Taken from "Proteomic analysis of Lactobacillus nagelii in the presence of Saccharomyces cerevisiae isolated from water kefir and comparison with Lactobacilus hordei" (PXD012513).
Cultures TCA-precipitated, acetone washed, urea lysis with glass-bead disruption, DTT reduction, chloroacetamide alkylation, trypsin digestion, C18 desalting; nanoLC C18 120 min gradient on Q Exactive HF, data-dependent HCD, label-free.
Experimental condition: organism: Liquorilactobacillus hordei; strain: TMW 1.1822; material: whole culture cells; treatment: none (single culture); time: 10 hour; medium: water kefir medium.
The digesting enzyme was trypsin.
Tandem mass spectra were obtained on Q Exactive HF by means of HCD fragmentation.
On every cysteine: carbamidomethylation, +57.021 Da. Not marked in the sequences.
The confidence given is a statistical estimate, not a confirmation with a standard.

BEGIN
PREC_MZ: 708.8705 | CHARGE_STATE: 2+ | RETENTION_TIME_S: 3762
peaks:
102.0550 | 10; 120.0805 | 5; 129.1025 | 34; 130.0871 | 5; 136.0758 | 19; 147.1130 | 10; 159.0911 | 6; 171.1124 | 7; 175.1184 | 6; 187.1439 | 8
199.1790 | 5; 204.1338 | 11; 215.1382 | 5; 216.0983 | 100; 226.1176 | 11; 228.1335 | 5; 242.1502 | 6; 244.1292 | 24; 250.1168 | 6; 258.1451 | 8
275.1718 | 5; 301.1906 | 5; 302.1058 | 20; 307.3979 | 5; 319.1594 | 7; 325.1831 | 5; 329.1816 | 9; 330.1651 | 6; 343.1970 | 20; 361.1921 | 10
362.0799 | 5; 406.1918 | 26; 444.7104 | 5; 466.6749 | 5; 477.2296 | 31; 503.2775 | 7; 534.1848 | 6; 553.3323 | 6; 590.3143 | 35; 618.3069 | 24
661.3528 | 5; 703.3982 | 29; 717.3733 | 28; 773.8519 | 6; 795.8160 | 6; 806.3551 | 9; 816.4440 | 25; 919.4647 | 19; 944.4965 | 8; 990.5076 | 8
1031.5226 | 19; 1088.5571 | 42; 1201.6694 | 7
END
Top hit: TNLGSQVVDEVQK (99%)
Modifications: none; Molecular formula: C59H101N17O23; Precursor mass error: +0.6 ppm; Matched intensity: 46%; Bonds covered: 10 of 12; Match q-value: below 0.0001; Protein match: Sporulation initiation inhibitor protein Soj (BSQ49_10735, A0A3S6QWK9); Position in protein: 190-202; Organism: Liquorilactobacillus hordei; Observed mass: 1415.726 Da
Annotation: 216.0983 is b(2) | 1088.5571 is y(10) | 129.1025 is y(1)-H2O | 717.3733 is y(6) | 816.4440 is y(7) | 618.3069 is y(5) | 1031.5226 is y(9) | 147.1130 is y(1) | 102.0550 is immonium E | 329.1816 is b(3) | 258.1451 is y(2)-NH3 | 944.4965 is y(8) | 503.2775 is y(4) | 301.1906 is a(3) | 275.1718 is y(2) | 130.0871 is y(1)-NH3
Probable second peptide in the scan: DKVPSM[Oxidation]SDEEASELLASDGK [z=3] - 204.1338 is y(2) | 244.1292 is b(2) | 319.1594 is y(3) | 343.1970 is b(3) | 406.1918 is y(4) | 477.2296 is y(5) | 590.3143 is y(6) | 703.3982 is y(7) | 919.4647 is y(9) | 990.5076 is y(10)